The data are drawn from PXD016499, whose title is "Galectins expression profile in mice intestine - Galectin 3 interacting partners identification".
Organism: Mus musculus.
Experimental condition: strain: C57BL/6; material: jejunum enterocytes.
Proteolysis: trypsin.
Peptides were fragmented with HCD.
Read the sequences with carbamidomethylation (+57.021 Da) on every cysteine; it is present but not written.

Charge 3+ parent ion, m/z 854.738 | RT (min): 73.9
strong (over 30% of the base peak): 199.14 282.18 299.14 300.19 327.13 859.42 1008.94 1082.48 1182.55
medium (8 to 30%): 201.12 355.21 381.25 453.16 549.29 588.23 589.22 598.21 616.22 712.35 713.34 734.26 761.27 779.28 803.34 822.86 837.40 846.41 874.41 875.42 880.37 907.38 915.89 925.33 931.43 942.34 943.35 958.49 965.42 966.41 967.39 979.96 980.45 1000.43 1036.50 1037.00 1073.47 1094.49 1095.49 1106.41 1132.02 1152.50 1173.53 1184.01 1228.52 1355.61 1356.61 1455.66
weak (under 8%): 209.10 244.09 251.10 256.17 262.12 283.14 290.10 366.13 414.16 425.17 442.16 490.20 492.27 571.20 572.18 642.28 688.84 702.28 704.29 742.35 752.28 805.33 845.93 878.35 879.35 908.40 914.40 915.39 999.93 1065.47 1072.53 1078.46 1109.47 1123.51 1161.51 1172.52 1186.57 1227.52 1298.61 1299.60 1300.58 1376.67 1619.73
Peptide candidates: {"VVTVFSVADGYSENNVFYGHHAK with a sodium ion in place of a proton (+21.982 Da) (unlocalised)": "probable"}
Species: Mus musculus
Matched peaks:
b2: 199.14
y2-NH3: 201.12
internal HA: 209.10
internal EN: 244.09
internal YS: 251.10
b3-H2O: 282.18
b3: 300.19
y3: 355.21
b4-H2O: 381.25
y4: 492.27
y5: 549.29
y6: 712.35
y7: 859.42
y15++: 880.37
y16-NH3++: 907.38
y16++: 915.89
y8: 958.49
y17++: 965.42
y18-H2O++: 999.93
y18-NH3++: 1000.43
y18++: 1008.94
y9: 1072.53
y19-H2O++: 1073.47
y19++: 1082.48
b20-H2O++: 1095.49
y20-NH3++: 1123.51
y20++: 1132.02
y21-H2O++: 1173.53
y21++: 1182.55
y10: 1186.57
y11-NH3: 1298.61